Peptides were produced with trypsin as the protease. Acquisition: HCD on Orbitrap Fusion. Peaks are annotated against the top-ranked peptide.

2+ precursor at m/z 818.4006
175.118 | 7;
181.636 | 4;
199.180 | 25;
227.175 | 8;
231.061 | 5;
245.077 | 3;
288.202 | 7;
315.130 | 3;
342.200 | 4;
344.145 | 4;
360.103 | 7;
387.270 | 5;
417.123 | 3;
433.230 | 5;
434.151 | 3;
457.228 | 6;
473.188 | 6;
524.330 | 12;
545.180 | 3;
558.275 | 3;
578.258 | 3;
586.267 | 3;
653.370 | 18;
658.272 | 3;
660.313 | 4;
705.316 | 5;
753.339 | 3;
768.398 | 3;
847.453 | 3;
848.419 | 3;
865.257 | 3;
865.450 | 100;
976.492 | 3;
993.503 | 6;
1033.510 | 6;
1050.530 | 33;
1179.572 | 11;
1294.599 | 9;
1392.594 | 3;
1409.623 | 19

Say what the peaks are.
175.118 y1 +R, 288.202 y2 +I, 387.270 y3 +V, 524.330 y4 +H, 653.370 y5 +E, 768.398 y6 +D, 865.450 y7 +P, 433.230 y7++, 993.503 y8 +Q, 1050.530 y9 +G, 1179.572 y10 +E, 1294.599 y11 +D, 1409.623 y12 +D, 705.316 y12++, 227.175 b2 +LL, 342.200 b3 +D, 457.228 b4 +D, 586.267 b5 +E, 848.419 y7-NH3, 1033.510 y9-NH3, 1392.594 y12-NH3, 753.339 b7-H2O, 199.180 a2, 558.275 a5, 231.061 DD internal, 245.077 DE internal, 315.130 EGQ internal, 344.145 LDD internal, 360.103 DDE internal, 417.123 DDEG internal, 473.188 LDDE internal, 578.258 PDEHV internal

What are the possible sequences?
- LLDDEGQPDEHVIR, 0.99